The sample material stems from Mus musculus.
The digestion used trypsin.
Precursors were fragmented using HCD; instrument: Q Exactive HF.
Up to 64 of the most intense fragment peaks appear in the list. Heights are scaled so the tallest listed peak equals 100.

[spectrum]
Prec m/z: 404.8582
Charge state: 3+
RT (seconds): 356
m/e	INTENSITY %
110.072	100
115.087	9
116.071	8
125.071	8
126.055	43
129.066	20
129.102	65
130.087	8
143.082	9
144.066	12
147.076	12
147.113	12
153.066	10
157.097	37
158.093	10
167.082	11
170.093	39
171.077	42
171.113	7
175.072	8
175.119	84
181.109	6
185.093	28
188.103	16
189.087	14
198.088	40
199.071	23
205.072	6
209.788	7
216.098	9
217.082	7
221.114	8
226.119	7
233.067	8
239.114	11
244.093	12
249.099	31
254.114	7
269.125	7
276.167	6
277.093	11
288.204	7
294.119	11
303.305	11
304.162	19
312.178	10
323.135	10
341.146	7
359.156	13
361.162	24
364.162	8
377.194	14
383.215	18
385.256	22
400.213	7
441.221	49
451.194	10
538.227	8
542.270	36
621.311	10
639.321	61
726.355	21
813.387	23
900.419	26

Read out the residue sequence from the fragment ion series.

With a charge of 3+, the precursor at m/z 404.8582 amounts to 1211.553 Da as a neutral molecule.

Series: y; read from: C-terminus; start: water plus a proton (19.018):
y1 175.119: +156.101 = R
y2 304.162: +129.043 = E
y3 441.221: +137.059 = H
y4 542.270: +101.049 = T
y5 639.321: +97.051 = P
y6 726.355: +87.034 = S
y7 813.387: +87.032 = S
y8 900.419: +87.032 = S
MH+ - last y ion: 312.14 = a gap (residues unknown)

What the steps support is [312.14]SSSPTHER; they leave the rest open.

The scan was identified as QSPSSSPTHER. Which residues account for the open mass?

Gap 312.14 -> QSP (312.143)
Total: 1211.553 Da calculated, 1211.553 Da from the precursor.

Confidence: very high
Explained peaks: 110.072 imm. H; 147.076 int(SS-CO); 157.097 int(SP-CO); 158.093 y1-NH3; 167.082 int(SP-H2O); 175.072 int(SS); 175.119 y1; 185.093 int(SP); 188.103 a2; 198.088 b2-H2O; 199.071 b2-NH3; 216.098 b2; 221.114 y3++; 239.114 int(TH); 304.162 y2; 359.156 int(SPSS); 441.221 y3; 542.270 y4; 621.311 y5-H2O; 639.321 y5; 726.355 y6; 813.387 y7; 900.419 y8